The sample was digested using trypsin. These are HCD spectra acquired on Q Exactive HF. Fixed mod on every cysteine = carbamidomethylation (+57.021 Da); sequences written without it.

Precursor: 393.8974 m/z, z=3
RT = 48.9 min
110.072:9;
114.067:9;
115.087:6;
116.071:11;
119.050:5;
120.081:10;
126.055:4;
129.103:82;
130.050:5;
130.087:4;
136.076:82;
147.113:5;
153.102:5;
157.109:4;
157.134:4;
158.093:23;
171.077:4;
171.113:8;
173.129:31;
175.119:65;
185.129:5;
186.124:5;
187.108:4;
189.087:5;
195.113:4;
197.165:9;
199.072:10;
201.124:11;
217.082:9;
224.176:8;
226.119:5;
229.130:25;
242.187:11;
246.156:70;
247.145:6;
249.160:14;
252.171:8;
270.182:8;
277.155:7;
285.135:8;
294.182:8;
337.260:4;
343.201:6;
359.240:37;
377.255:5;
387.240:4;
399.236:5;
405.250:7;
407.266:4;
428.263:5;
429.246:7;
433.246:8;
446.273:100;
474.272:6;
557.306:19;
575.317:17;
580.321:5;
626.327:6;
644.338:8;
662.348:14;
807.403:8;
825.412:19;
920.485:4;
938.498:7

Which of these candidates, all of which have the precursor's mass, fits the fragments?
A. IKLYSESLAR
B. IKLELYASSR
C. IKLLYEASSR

Best fit: A

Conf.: 99%
Fragment annotation: 136.076 (Y immonium) | 157.109 (y(1)-H2O) | 157.134 (int(LA-CO)) | 158.093 (y(1)-NH3) | 173.129 (int(SL-CO)) | 175.119 (y(1)) | 185.129 (int(LA)) | 189.087 (int(SE-CO)) | 199.072 (int(SE-H2O)) | 201.124 (int(SL)) | 217.082 (int(SE)) | 224.176 (b(2)-H2O) | 229.130 (y(2)-NH3) | 242.187 (b(2)) | 246.156 (y(2)) | 249.160 (int(LY-CO)) | 277.155 (int(LY)) | 294.182 (b(5)-H2O^2) | 337.260 (b(3)-H2O) | 359.240 (y(3)) | 405.250 (int(KLY)) | 428.263 (y(4)-H2O) | 429.246 (y(4)-NH3) | 446.273 (y(4)) | 557.306 (y(5)-H2O) | 575.317 (y(5)) | 644.338 (y(6)-H2O) | 662.348 (y(6)) | 807.403 (y(7)-H2O) | 825.412 (y(7)) | 920.485 (y(8)-H2O) | 938.498 (y(8))